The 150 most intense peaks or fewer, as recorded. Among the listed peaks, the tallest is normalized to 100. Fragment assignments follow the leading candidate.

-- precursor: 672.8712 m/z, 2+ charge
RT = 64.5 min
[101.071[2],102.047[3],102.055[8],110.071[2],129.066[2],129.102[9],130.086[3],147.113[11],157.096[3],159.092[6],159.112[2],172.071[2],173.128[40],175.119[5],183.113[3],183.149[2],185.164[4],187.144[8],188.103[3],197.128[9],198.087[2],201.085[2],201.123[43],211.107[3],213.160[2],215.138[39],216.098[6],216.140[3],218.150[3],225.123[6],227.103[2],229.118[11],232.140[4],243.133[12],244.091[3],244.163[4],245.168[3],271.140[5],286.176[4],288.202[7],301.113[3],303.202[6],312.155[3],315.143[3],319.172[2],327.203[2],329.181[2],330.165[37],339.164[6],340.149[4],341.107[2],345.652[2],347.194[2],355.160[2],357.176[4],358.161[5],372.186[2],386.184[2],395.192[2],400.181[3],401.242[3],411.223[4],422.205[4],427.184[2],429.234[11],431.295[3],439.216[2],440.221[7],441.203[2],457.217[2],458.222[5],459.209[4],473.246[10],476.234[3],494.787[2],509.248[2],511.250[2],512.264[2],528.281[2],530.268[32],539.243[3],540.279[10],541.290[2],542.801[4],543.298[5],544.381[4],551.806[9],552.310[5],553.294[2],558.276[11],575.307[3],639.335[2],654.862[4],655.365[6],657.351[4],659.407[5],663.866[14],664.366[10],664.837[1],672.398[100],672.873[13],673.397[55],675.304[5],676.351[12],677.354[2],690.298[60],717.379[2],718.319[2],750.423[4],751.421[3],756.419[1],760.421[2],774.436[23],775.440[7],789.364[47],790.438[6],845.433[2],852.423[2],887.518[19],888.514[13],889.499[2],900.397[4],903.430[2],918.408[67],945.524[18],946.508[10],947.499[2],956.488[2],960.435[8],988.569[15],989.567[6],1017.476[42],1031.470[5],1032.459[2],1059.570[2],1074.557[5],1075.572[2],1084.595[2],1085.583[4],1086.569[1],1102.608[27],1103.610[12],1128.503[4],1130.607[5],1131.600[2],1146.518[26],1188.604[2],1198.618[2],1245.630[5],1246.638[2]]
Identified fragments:
- y1 +K, 147.11
- y3 +GV, 303.20
- y4 +K, 431.30
- y5 +L, 544.38
- y6 +D, 659.41
- y7 +D, 774.44
- y8 +L, 887.52
- y9 +T, 988.57
- y9++, 494.79
- y10 +N, 1102.61
- y10++, 551.81
- b2 +EI, 243.13
- b3 +N, 357.18
- b4 +T, 458.22
- b11, 1198.62
- y1-H2O, 129.10
- y1-NH3, 130.09
- y3-NH3, 286.18
- y7-H2O, 756.42
- y10-H2O, 1084.60
- y10-NH3, 1085.58
- y10-H2O++, 542.80
- y10-NH3++, 543.30
- b2-H2O, 225.12
- b3-H2O, 339.16
- b3-NH3, 340.15
- b5-H2O, 553.29
- a1, 102.06
- a2, 215.14
- a3, 329.18
- parent-H2O++, 663.87
- parent++, 672.87
- a2 isotope, 216.14
- y10++ isotope, 552.31
- parent-H2O++ isotope, 664.37
- y7 isotope, 775.44
- y8 isotope, 888.51
- y9 isotope, 989.57
- y10 isotope, 1103.61
Candidate sequences:
1) EINTLDDLKGVK (near certain)
Elemental formula: C58H101N15O21
Monoisotopic mass: 1343.7296 Da
Intensity explained: 26%
Bond coverage: 9 of 11
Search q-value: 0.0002
Stretches of unproven order: E1-I2, G10-V11
Probable second peptide in the scan: SLEVEVC(+57.02)GPGSGR (2+), giving y1 175.12, b2 201.12, y2 232.14, y3 319.17, b3 330.17, b4 429.23, y5 473.25, y6 530.27, b5 558.28, y7 690.30, y8 789.36, y9 918.41, y10 1017.48, y11 1146.52

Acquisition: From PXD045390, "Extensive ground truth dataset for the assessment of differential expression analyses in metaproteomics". Proteolysis: trypsin. For these measurements the instrument was Orbitrap Exploris 480 and fragmentation was done by HCD.